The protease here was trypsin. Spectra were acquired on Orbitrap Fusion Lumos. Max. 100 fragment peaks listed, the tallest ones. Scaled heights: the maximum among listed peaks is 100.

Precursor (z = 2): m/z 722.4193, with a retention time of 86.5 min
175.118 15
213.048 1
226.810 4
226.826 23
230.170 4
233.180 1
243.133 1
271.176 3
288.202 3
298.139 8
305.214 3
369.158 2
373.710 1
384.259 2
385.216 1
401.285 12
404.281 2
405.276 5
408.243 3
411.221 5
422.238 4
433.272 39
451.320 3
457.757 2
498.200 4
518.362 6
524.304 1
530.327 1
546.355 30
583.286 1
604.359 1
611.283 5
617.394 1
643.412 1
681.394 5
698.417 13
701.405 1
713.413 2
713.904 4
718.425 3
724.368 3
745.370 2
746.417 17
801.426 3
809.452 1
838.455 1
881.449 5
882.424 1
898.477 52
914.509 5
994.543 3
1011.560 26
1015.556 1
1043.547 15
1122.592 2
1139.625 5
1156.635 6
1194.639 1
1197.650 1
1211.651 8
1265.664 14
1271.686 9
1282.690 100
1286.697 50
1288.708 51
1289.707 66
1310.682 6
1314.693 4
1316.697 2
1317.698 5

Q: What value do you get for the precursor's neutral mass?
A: It comes to 1442.824 Da, via (m/z − 1.00728) × 2.

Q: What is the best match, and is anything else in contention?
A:
  (tmtpro)-QLPCPAELLR	firm, 99%

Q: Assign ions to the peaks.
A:
  898.48 y8+
  433.27 b1+
  546.36 b2+
  1011.56 y9+
  746.42 b4+
  175.12 y1+
  1043.55 b7+
  698.42 y6+
  401.29 y3+
  298.14 int(PAE)
  1156.64 b8+
  518.36 a2+
  914.51 b6+
  611.28 int(PCPAEL)
  405.28 a1+
  881.45 y8-NH3+
  681.39 y6-NH3+
  411.22 int(PAEL)
  713.90 precursor-NH3++
  498.20 int(PCPAE)
  718.43 a4+
  305.21 cleaved tag
  994.54 y9-NH3+
  288.20 y2+
  271.18 y2-NH3+
  801.43 y7+
  713.41 precursor-H2O++
  369.16 int(PCPA)
  384.26 y3-NH3+
  1015.56 a7+
  530.33 y4+
  643.41 b3+
  524.30 int(PAELL)

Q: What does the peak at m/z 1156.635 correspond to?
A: m/z 1156.635 represents b8+, namely the first 8 residues (QLPCPAEL), charge 1+.

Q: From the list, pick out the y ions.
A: y1, y2, y3, y4, y6, y7, y8 and y9.